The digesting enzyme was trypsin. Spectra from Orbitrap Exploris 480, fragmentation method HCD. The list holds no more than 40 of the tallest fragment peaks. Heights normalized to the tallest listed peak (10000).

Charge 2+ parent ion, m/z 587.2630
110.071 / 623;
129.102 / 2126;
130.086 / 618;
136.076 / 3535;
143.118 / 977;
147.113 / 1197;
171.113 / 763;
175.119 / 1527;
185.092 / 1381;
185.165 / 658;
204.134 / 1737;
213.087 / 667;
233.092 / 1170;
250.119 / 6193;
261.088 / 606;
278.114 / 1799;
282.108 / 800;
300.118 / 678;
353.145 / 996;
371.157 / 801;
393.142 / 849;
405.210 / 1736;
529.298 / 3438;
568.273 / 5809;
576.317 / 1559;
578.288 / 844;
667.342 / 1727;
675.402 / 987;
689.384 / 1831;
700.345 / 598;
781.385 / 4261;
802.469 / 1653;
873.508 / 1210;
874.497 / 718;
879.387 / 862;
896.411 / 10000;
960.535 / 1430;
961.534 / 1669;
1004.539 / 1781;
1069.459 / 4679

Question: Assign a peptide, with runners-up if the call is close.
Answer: NYDNVYTER (confidence 99%)

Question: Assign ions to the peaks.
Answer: 175.119 = y1 +R | 405.210 = y3 +TE | 568.273 = y4 +Y | 667.342 = y5 +V | 781.385 = y6 +N | 896.411 = y7 +D | 278.114 = b2 +NY | 393.142 = b3 +D | 879.387 = y7-NH3 | 261.088 = b2-NH3 | 250.119 = a2 | 136.076 = imm. Y

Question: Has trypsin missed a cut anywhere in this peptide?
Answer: It has none.

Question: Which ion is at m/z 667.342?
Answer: mz=667.342; ion=y5; description=the last 5 residues (VYTER), charge 1+

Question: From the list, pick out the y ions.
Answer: y1, y3, y4, y5, y6 and y7.

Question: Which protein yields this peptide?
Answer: Dipeptidyl-peptidase IV (Celly_3275, F0RF75, Cellulophaga lytica), residues 592 to 600.